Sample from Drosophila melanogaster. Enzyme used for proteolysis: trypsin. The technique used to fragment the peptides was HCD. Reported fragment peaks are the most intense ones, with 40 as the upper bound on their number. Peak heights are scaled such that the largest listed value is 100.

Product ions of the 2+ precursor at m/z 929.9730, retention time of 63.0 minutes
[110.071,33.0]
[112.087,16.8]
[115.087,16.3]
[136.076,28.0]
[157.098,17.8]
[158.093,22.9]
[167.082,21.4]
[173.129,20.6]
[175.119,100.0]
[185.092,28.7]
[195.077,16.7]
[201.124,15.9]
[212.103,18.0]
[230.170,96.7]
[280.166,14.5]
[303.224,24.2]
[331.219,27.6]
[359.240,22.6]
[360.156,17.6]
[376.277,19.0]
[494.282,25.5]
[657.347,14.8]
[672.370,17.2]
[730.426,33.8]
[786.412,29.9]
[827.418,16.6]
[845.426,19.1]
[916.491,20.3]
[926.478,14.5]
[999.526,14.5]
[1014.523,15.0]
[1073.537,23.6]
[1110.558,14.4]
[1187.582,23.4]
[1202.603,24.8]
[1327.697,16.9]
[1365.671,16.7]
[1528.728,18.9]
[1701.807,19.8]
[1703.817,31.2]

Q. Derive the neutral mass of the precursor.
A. Mass (neutral) 1857.931 Da, computed as (m/z − 1.00728) × 2.

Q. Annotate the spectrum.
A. 175.119 [y_1] | 359.240 [y_3] | 672.370 [y_6] | 786.412 [y_7] | 1014.523 [y_9] | 1202.603 [y_11] | 1365.671 [y_12] | 1528.728 [y_13] | 331.219 [b_1] | 494.282 [b_2] | 657.347 [b_3] | 845.426 [b_5] | 1073.537 [b_7] | 1187.582 [b_8] | 158.093 [y_1-NH3] | 827.418 [b_5-H2O] | 926.478 [b_6-H2O] | 303.224 [a_1] | 157.098 [internal PS-CO] | 167.082 [internal PS-H2O] | 185.092 [internal PS] | 212.103 [internal NP] | 112.087 [R-NH3 immonium] | 136.076 [Y immonium] | 230.170 [tag ion]

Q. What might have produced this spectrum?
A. [+229.1629]-TYYTSVENPSEALR
ID confidence: 99%

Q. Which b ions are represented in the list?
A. b1, b2, b3, b5, b7 and b8.

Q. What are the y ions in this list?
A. y1, y3, y6, y7, y9, y11, y12 and y13.